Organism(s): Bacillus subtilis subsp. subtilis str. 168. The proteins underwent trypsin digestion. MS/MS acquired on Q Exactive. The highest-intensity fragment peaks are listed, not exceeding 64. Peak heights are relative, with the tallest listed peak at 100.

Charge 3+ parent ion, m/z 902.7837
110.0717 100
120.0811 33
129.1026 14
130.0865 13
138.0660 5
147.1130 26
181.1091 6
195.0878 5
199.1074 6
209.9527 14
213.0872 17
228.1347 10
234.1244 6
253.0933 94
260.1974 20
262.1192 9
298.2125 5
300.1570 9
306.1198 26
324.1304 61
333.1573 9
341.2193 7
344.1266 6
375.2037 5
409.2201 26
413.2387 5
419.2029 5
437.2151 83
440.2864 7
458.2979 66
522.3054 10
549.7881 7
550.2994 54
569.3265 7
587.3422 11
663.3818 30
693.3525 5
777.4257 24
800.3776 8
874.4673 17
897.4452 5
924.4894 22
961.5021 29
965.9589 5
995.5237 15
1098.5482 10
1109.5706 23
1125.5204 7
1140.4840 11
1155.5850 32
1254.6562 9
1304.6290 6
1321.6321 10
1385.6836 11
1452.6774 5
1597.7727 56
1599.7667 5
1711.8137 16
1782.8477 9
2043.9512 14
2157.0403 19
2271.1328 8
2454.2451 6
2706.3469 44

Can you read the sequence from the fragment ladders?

The precursor m/z of 902.7837 at charge 3+ translates to a neutral mass of 2705.329 Da.

y series (read from the C-terminus; start 19.018, water plus a proton):
y1 147.1130: +128.0952 = K
y2 260.1974: +113.0844 = L/I
y4 458.2979: +198.1005 = perhaps P + T (order unknown)
y5 587.3422: +129.0443 = E
y 874.4673: +287.1251 = perhaps M + R, or T + W (order unknown)
y 961.5021: +87.0348 = S
y 1098.5482: +137.0461 = H
y 1155.5850: +57.0368 = G
y 1254.6562: +99.0712 = V
y 1385.6836: +131.0274 = M
y 1597.7727: +212.0891 = perhaps D + P (order unknown)
y 1711.8137: +114.0410 = N
y 1782.8477: +71.0340 = A
y 2043.9512: +261.1035 = perhaps F + N (order unknown)
y 2157.0403: +113.0891 = L/I
y 2454.2451: +297.2048 = a gap (residues unknown)
Between the last y ion and the whole peptide (MH+): 252.09 = perhaps D + H (order unknown)

Starting from a proton (1.007), the b series reads from the N-terminus:
b2 253.0933: +252.0860 = perhaps D + H (order unknown)
b3 324.1304: +71.0371 = A
b4 437.2151: +113.0847 = L/I
b5 550.2994: +113.0843 = L/I
b6 663.3818: +113.0824 = L/I
b7 777.4257: +114.0439 = N
b8 924.4894: +147.0637 = F
b9 995.5237: +71.0343 = A
b10 1109.5706: +114.0469 = N
b12 1321.6321: +212.0615 = perhaps D + P (order unknown)
b13 1452.6774: +131.0453 = M

What the steps support is <252.0860>ALLLNFAN<212.0615>MVGHS<287.1251>E<198.1005>LK; they leave the rest open. Any L could be I.

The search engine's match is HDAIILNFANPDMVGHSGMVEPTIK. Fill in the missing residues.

252.0860 Da is HD, whose residues add up to 252.086.
212.0615 Da is PD, whose residues add up to 212.080.
287.1251 Da is GMV, whose residues add up to 287.130.
198.1005 Da is PT, whose residues add up to 198.100.
The peptide's calculated mass is 2705.331 Da.

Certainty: 0.99
Marked peaks: 147.1130 [y1]; 260.1974 [y2]; 458.2979 [y4]; 587.3422 [y5]; 409.2201 [y7++]; 874.4673 [y8]; 961.5021 [y9]; 1098.5482 [y10]; 549.7881 [y10++]; 1155.5850 [y11]; 1254.6562 [y12]; 1385.6836 [y13]; 693.3525 [y13++]; 1597.7727 [y15]; 1711.8137 [y16]; 1782.8477 [y17]; 2043.9512 [y19]; 2157.0403 [y20]; 2454.2451 [y23]; 253.0933 [b2]; 324.1304 [b3]; 437.2151 [b4]; 550.2994 [b5]; 663.3818 [b6]; 777.4257 [b7]; 924.4894 [b8]; 995.5237 [b9]; 1109.5706 [b10]; 1321.6321 [b12]; 1452.6774 [b13]; 129.1026 [y1-H2O]; 130.0865 [y1-NH3]; 440.2864 [y4-H2O]; 569.3265 [y5-H2O]; 306.1198 [b3-H2O]; 419.2029 [b4-H2O]; 1304.6290 [b12-NH3]; 522.3054 [a5]; 2706.3469 [prec]; 195.0878 [internal GH]; 199.1074 [internal PT]; 213.0872 [internal PD]; 228.1347 [internal LN]; 234.1244 [internal NF-CO]; 262.1192 [internal NF]; 298.2125 [internal AII]; 300.1570 [internal DAI]; 333.1573 [internal NFA]; 341.2193 [internal ILN]; 344.1266 [internal PDM]; 375.2037 [internal LNF]; 413.2387 [internal DAII]; 110.0717 [H immonium]; 120.0811 [F immonium]